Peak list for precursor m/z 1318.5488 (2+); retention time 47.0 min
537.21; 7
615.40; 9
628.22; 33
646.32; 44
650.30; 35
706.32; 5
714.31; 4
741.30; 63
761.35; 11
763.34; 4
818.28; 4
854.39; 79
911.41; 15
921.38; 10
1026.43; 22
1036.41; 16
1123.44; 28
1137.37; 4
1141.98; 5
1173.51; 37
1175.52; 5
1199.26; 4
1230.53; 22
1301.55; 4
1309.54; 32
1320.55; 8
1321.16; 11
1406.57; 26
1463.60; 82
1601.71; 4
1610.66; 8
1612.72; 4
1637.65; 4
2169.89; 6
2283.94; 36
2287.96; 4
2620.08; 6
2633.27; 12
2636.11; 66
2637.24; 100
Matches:
- C[+39.9949]PINC[+57.0215]LLGDFGPWSDC[+57.0215]DPC[+57.0215]IEK (70%)
Precursor neutral mass: 2635.083 Da
Fragment matches: 628.22 -> b(5); 646.32 -> y(5); 741.30 -> b(6); 761.35 -> y(6); 854.39 -> b(7); 911.41 -> b(8); 921.38 -> y(7); 1026.43 -> b(9); 1036.41 -> y(8); 1123.44 -> y(9); 1141.98 -> y(19)^2; 1173.51 -> b(10); 1230.53 -> b(11); 1309.54 -> y(10); 1406.57 -> y(11); 1463.60 -> y(12); 1610.66 -> y(13); 2636.11 -> precursor

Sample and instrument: The sample was taken from Homo sapiens. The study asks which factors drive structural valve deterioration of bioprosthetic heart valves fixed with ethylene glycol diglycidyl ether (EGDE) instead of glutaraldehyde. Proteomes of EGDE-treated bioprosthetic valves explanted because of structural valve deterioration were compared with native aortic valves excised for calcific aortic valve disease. Proteins were digested with trypsin. Instrument: maXis.